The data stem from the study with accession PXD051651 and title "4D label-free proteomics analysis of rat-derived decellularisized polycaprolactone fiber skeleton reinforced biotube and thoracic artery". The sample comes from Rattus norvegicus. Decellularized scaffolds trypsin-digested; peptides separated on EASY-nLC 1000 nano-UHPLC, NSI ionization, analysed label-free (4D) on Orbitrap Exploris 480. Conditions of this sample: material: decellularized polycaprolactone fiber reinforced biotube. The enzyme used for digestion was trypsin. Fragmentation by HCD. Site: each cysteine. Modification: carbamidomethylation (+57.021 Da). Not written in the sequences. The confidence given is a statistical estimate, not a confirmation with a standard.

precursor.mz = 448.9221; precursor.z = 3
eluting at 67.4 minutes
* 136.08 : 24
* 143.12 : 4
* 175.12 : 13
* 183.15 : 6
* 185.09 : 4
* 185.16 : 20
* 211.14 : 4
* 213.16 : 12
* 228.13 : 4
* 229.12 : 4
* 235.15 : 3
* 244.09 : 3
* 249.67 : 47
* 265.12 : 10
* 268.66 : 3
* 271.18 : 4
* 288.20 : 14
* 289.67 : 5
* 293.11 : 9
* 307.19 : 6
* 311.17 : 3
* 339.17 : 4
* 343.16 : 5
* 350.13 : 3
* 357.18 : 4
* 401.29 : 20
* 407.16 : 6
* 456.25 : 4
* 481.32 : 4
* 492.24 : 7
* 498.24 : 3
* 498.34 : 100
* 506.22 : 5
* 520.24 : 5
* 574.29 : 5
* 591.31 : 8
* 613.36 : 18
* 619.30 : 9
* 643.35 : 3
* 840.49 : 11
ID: IVYEGGIDPILR
Match confidence: near certain, 99%
Elemental formula: C62H101N15O18
Calculated monoisotopic mass: 1343.7449 Da
Error: -0.3 ppm
Share of listed intensity explained: 86%
Bond coverage: 8 of 11
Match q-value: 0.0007
Protein match: Eosinophil peroxidase (Epx, D3ZSY4)
Residues whose order the peaks leave open: I1-V2, Y3-E4
Identified fragments:
175.12,y1
288.20,y2
401.29,y3
498.34,y4
249.67,y4^2+
613.36,y5
307.19,y5^2+
840.49,y8
213.16,b2
619.30,b6
271.18,y2-17
481.32,y4-17
185.16,a2
591.31,a6
183.15,internal-PI-28
211.14,internal-PI
228.13,internal-GGI
229.12,internal-ID
244.09,internal-EGG
265.12,internal-YE-28
293.11,internal-YE
343.16,internal-GGID
350.13,internal-YEG
357.18,internal-EGGI
407.16,internal-YEGG
136.08,imm. Y